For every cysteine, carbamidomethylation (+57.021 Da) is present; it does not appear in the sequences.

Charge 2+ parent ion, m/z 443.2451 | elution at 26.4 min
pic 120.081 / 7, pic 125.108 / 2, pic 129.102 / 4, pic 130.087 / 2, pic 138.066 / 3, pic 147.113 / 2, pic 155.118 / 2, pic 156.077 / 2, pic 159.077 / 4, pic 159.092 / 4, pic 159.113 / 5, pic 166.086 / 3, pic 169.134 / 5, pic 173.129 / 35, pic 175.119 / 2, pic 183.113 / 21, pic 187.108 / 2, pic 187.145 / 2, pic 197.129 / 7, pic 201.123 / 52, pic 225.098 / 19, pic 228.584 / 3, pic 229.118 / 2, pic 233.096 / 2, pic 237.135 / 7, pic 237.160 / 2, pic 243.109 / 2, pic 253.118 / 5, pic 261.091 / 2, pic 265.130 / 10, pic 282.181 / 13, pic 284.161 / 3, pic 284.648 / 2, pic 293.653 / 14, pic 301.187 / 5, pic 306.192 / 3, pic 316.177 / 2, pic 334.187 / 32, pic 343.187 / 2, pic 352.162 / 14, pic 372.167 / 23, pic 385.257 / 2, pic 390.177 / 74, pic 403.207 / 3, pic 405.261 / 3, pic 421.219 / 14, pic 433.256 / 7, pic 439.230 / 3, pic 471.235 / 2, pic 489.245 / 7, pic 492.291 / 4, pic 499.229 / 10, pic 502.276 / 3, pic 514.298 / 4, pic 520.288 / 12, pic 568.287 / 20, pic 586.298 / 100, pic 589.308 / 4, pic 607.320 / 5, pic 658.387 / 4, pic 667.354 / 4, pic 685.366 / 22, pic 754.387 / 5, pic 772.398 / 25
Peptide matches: {"ISVPVHSF": "secure, 99%"}
Formula: C42H64N10O11; Calculated mass: 884.4756 Da; Precursor mass error: +0.0 ppm; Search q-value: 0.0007; Organism: Homo sapiens; Neutral mass: 884.476 Da; Termini: one end was not made by the enzyme
Interpreted peaks: immonium F (120.08); internal-SV-CO (159.11); y(1) (166.09); internal-VP-CO (169.13); a(2) (173.13); b(2)-H2O (183.11); internal-SV (187.11); internal-VP (197.13); b(2) (201.12); internal-HS (225.10); internal-VH (237.14); y(2) (253.12); b(3)-H2O (282.18); internal-SVP (284.16); y(5)-H2O²⁺ (284.65); y(5)²⁺ (293.65); internal-PVH (334.19); y(6)²⁺ (343.19); y(3)-H2O (372.17); y(3) (390.18); internal-PVHS (421.22); internal-VPVH (433.26); y(4)-H2O (471.24); y(4) (489.25); y(5)-H2O (568.29); y(5) (586.30); y(6)-H2O (667.35); y(6) (685.37); y(7)-H2O (754.39); y(7) (772.40)

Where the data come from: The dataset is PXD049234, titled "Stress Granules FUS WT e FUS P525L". Sample origin: Homo sapiens. Sample conditions: material: stress granule immunoprecipitate; genotype: FUS wild type; treatment: anti-GFP pull-down (GFP-G3BP1); stress: sodium arsenite 0.5 mM. Cleavage enzyme: trypsin. Mass spectrometer Orbitrap Exploris 480, fragmentation HCD.